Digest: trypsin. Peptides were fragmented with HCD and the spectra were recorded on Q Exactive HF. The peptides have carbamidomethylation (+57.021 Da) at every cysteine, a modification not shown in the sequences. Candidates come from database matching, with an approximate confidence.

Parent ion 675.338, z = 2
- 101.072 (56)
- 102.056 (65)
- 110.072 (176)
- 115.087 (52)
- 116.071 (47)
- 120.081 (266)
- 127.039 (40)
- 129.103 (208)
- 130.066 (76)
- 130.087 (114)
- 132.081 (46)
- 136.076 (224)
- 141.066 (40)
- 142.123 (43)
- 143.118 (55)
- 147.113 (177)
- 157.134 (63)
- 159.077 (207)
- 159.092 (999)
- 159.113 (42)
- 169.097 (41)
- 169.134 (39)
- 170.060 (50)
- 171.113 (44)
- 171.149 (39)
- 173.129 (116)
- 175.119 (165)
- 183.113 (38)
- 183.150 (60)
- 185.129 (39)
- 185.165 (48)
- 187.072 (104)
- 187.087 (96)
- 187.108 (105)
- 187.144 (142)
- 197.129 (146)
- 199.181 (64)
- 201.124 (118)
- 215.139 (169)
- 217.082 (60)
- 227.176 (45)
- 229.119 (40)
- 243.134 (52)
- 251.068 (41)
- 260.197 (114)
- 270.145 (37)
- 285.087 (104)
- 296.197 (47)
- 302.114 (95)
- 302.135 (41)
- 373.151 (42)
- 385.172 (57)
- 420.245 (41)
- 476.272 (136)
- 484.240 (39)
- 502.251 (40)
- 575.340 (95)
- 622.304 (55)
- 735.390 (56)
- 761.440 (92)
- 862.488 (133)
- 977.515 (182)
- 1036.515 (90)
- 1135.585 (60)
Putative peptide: DAWDTSVVSEIK
Estimated probability: 99%
Modifications: none
Intensity explained: 42%
Backbone bonds with an ion: 8 of 11
Precursor neutral mass: 1348.661 Da
Order not shown by the fragments: D1-A2, S6-V7, S9-E10
Peaks accounted for:
y1: 147.113
y2: 260.197
y4: 476.272
y5: 575.340
y7: 761.440
y8: 862.488
y9: 977.515
b2: 187.072
b3: 373.151
y1-H2O: 129.103
y1-NH3: 130.087
a2: 159.077
immonium E: 102.056
immonium W: 159.092
Looks chimeric with: ITVSDVLSDATTK, charge 2, m/z 675.36; its peaks: b2 215.139, y4 420.245, y6 622.304, y7 735.390, y10 1036.515, y11 1135.585